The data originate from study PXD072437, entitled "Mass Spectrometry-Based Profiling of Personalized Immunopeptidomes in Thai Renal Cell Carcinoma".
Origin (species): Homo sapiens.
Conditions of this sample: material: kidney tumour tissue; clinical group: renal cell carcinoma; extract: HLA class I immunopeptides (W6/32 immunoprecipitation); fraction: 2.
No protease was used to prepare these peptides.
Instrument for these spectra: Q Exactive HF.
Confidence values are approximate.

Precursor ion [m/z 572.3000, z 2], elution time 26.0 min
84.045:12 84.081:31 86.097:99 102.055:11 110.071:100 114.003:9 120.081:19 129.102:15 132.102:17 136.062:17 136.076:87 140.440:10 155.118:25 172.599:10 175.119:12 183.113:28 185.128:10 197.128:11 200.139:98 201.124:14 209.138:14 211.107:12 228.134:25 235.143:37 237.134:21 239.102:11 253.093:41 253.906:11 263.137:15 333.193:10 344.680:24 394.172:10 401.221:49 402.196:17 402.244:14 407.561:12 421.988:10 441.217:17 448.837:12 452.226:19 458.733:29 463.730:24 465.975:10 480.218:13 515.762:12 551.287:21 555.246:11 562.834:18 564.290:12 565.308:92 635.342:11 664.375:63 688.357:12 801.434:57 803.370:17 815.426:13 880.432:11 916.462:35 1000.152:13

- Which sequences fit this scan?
  NLDHVYNRL
Est. probability: 99%
Alternatives: none in contention

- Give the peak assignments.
  m/z 86.097: immonium L/I
m/z 110.071: immonium H
m/z 132.102: y1
m/z 136.076: immonium Y
m/z 200.139: a2
m/z 209.138: HV-CO internal
m/z 211.107: b2-NH3
m/z 228.134: b2
m/z 235.143: VY-CO internal
m/z 237.134: HV internal
m/z 253.093: DH internal
m/z 263.137: VY internal
m/z 401.221: y6++
m/z 402.244: y3
m/z 452.226: a4
m/z 458.733: y7++
m/z 480.218: b4
m/z 565.308: y4
m/z 664.375: y5
m/z 801.434: y6
m/z 916.462: y7